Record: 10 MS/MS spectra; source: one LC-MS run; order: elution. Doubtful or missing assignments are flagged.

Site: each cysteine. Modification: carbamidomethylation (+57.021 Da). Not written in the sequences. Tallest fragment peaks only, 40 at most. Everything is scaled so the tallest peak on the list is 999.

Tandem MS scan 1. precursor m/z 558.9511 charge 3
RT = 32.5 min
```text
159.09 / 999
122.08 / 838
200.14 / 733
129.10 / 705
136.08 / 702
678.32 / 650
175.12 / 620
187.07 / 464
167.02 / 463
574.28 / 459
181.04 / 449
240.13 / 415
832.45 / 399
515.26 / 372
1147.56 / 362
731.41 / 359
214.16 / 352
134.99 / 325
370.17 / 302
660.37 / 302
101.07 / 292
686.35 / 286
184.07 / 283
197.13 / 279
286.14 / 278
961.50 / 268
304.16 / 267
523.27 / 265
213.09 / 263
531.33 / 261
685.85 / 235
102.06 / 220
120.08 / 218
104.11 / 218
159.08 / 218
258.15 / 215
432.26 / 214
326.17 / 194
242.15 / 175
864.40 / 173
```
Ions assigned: Q immonium 101.07 | E immonium 102.06 | y1 175.12 | a3 258.15 | b3 286.14 | y2 304.16 | y3 432.26 | y4 531.33 | y10++ 574.28 | y5 660.37 | b13++ 685.85 | y12-NH3++ 686.35 | y6 731.41 | y7 832.45 | y8 961.50 | y10 1147.56
Proposed peptides: {"DGIQIGEETAEVKER with an M+1 precursor": "99%"}
Explained intensity: 33%
Bonds covered: 10 of 14

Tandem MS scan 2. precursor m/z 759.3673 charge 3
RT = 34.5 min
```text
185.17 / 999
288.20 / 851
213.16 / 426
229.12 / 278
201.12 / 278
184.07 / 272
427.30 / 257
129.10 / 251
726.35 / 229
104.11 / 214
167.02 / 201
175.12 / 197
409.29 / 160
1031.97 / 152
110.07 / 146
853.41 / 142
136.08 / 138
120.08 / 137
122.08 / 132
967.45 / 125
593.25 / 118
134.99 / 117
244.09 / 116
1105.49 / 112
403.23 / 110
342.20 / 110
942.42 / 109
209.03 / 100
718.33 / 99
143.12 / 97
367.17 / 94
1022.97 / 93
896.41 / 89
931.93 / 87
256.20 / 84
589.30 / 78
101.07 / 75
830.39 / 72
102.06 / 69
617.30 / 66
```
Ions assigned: Q immonium 101.07 | E immonium 102.06 | H immonium 110.07 | Y immonium 136.08 | y1 175.12 | a2 185.17 | LS internal 201.12 | b2 213.16 | VE internal 229.12 | DQ internal 244.09 | y2 288.20 | b3 342.20 | y3 403.23 | y5 589.30 | y10++ 617.30 | y12++ 718.33 | y6 726.35 | y14-NH3++ 830.39 | y15++ 896.41 | y16++ 931.93 | y8 942.42 | y17++ 967.45 | y18-H2O++ 1022.97 | y18++ 1031.97 | y9 1105.49
Proposed peptides: {"LVEAADQLSDKYTDHADDLR with an M+1 precursor": "99%"}
Explained intensity: 68%
Bonds covered: 13 of 19

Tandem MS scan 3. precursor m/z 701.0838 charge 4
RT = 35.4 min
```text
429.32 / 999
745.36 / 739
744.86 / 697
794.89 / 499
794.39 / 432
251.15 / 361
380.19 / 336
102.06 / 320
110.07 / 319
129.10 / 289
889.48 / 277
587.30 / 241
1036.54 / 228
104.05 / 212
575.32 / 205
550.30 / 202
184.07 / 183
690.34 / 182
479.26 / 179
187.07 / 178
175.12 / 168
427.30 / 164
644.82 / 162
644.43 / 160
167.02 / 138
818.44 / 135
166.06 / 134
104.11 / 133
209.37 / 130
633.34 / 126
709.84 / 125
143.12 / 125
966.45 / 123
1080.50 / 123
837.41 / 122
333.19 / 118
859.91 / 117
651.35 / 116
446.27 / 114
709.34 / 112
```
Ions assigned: E immonium 102.06 | M immonium 104.05 | H immonium 110.07 | y1 175.12 | EG internal 187.07 | b2 251.15 | y3 333.19 | b3 380.19 | y4 446.27 | b4 479.26 | b5 550.30 | y5 575.32 | y10++ 587.30 | b6-H2O 633.34 | y11++ 644.82 | b6 651.35 | y6 690.34 | y12++ 709.34 | y12++ iso1 709.84 | y13++ 744.86 | y13++ iso1 745.36 | y14++ 794.39 | y14++ iso1 794.89 | y7 818.44 | b8 837.41 | y15++ 859.91 | y8 889.48 | b9 966.45 | y9 1036.54 | b10 1080.50
Proposed peptides: {"IHEVATEGENMVAEDHFAKDEIASR with an M+3 precursor": "98%"}
Explained intensity: 75%
Bonds covered: 21 of 24

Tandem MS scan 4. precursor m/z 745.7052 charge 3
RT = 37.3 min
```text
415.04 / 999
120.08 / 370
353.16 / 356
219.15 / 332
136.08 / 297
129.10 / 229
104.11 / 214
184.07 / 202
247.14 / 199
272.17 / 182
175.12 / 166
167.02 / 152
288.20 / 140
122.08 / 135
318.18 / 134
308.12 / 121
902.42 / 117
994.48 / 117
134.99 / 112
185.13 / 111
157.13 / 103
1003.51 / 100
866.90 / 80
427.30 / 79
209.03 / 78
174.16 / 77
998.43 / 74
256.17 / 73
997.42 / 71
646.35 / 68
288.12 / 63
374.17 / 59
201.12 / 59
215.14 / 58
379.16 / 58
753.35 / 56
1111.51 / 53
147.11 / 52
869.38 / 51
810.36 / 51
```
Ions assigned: F immonium 120.08 | y1 175.12 | a2 219.15 | b2 247.14 | ALA internal 256.17 | y2 272.17 | b3 318.18 | y14++ 810.36 | y15++ 866.90 | y16++ 902.42 | y18++ 994.48
Proposed peptides: {"FVALALESEGSEKQQSEEPR with an M+1 precursor": "90%"}
Explained intensity: 30%
Bonds covered: 7 of 19
Source protein: Pacifastin domain-containing protein (BOX15_Mlig003398g1, A0A267F8N7)

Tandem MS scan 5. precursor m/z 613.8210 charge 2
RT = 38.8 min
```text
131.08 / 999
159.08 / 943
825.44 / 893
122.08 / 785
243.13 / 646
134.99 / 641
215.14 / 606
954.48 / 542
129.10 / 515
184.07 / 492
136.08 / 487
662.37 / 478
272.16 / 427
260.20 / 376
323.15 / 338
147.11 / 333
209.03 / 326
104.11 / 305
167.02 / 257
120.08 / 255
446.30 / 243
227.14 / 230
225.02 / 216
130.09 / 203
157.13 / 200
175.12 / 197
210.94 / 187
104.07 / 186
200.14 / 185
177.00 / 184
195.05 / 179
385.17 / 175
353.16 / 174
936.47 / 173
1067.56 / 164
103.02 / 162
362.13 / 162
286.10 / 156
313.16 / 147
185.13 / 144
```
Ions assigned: y1-H2O 129.10 | y1-NH3 130.09 | a2 131.08 | Y immonium 136.08 | y1 147.11 | AL-CO internal 157.13 | b2 159.08 | AL internal 185.13 | LE-CO internal 215.14 | LE internal 243.13 | y2 260.20 | b3 272.16 | y4 446.30 | y6 662.37 | y7 825.44 | y8-H2O 936.47 | y8 954.48 | y9 1067.56
Proposed peptides: {"SALEYSESVLK with an M+1 precursor": "99%"}
Explained intensity: 59%
Bonds covered: 7 of 10

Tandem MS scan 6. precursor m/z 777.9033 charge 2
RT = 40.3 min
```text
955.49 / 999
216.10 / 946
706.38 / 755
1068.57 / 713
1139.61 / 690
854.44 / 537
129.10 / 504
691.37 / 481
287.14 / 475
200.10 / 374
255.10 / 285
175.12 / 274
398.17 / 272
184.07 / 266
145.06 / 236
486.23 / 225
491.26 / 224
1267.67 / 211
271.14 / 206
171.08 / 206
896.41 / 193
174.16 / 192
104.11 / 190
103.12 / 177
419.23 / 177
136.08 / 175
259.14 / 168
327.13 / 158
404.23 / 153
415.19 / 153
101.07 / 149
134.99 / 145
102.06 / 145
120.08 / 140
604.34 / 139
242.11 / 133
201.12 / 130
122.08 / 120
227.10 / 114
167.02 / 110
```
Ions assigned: Q immonium 101.07 | Y immonium 136.08 | b2 145.06 | y1 175.12 | AQ internal 200.10 | SL internal 201.12 | b3 216.10 | y2-NH3 259.14 | AAQ internal 271.14 | b4 287.14 | b5-NH3 398.17 | y4 404.23 | b5 415.19 | b6 486.23 | y5 491.26 | y6 604.34 | y7 691.37 | y8 854.44 | y9 955.49 | y10 1068.57 | y11 1139.61 | y12 1267.67
Proposed peptides: {"SGAAQALTYSLSGATR with an M+1 precursor": "99%"}
Explained intensity: 66%
Bonds covered: 12 of 15

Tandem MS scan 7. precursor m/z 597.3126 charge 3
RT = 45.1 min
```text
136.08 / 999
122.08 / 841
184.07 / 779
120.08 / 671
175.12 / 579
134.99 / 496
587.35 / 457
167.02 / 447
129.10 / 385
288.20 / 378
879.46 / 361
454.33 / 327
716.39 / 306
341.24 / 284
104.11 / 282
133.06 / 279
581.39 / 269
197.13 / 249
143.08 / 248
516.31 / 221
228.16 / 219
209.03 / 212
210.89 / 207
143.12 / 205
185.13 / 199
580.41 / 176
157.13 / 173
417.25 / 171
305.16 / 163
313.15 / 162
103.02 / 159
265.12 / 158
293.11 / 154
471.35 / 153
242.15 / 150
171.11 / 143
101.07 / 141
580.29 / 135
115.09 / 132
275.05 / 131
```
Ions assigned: Y immonium 136.08 | y1 175.12 | y2 288.20 | y3 417.25 | y7 879.46
Proposed peptides: {"LLN[+0.9840]YPTHADYALELR": "20%", "LLNYPTHADYALELR with an M+1 precursor": "20%"}

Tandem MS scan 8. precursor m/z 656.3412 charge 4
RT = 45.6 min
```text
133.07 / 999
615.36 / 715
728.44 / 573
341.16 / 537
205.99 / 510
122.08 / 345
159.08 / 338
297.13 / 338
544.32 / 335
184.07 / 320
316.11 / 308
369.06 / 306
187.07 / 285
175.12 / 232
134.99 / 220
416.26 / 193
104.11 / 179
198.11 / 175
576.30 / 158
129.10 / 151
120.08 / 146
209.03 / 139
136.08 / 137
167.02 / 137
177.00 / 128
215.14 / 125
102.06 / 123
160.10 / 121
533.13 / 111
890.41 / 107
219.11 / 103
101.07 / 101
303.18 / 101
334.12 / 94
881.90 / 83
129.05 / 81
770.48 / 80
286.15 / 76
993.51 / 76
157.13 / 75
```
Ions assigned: Q immonium 101.07 | E immonium 102.06 | a2 159.08 | y1 175.12 | b2 187.07 | y2-NH3 286.15 | y2 303.18 | b3 316.11 | y3 416.26 | y4 544.32 | y5 615.36 | y6 728.44 | b16-NH3++ 881.90 | b16++ 890.41
Proposed peptides: {"DAELNSLHNKVEDEQGIIAQLQR with an M+2 precursor": "90%"}
Explained intensity: 38%
Bonds covered: 9 of 22

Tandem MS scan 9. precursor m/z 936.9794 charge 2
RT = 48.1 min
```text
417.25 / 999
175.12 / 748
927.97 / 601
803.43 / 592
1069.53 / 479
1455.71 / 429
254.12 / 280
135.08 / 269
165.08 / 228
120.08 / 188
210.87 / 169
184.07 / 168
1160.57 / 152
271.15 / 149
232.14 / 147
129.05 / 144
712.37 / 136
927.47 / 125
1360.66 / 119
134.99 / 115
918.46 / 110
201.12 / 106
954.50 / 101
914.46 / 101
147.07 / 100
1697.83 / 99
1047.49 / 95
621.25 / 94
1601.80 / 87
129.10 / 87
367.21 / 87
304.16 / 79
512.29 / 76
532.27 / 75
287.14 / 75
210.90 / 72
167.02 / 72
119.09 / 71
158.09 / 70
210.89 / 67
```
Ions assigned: y1-NH3 158.09 | y1 175.12 | TV internal 201.12 | b2-NH3 254.12 | b2 271.15 | y2-NH3 287.14 | y2 304.16 | b3-NH3 367.21 | y3 417.25 | b4 512.29 | y4 532.27 | b6 712.37 | y7 803.43 | y8 918.46 | precursor-H2O++ 927.47 | precursor-NH3++ 927.97 | b8 954.50 | y9 1047.49 | b9 1069.53 | y10 1160.57 | y12 1360.66 | b13 1455.71 | y14 1601.80 | b15 1697.83
Proposed peptides: {"NRLQAELEDATVDLER with an M+1 precursor": "99%"}
Explained intensity: 74%
Bonds covered: 10 of 15

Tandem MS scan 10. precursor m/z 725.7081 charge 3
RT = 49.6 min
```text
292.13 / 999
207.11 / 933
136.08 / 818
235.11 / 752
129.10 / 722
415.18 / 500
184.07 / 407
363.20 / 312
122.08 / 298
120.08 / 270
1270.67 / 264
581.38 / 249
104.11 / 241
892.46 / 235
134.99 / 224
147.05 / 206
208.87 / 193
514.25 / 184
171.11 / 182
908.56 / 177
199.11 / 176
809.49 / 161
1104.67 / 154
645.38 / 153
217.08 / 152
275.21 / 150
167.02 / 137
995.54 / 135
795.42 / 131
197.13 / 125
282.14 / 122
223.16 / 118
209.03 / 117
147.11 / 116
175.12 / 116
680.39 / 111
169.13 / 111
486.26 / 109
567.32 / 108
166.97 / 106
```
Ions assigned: F immonium 120.08 | y1-H2O 129.10 | Y immonium 136.08 | y1 147.11 | VP-CO internal 169.13 | PT-CO internal 171.11 | VP internal 197.13 | PT internal 199.11 | a2 207.11 | TD internal 217.08 | b2 235.11 | y2 275.21 | b3 292.13 | PTTD internal 415.18 | PTTDV internal 514.25 | y4 567.32 | y6 795.42 | y15++ 892.46 | y8 995.54 | y10 1270.67
Proposed peptides: {"AYGVPTTDVFQTVDLYEKK with an M+1 precursor": "99%"}
Explained intensity: 66%
Bonds covered: 9 of 18

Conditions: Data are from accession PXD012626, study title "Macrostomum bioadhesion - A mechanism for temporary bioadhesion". The biological source of the sample is Macrostomum lignano. Recorded for this sample: strain: DV1. The proteins had been digested by trypsin. Spectra from Q Exactive, fragmentation method HCD.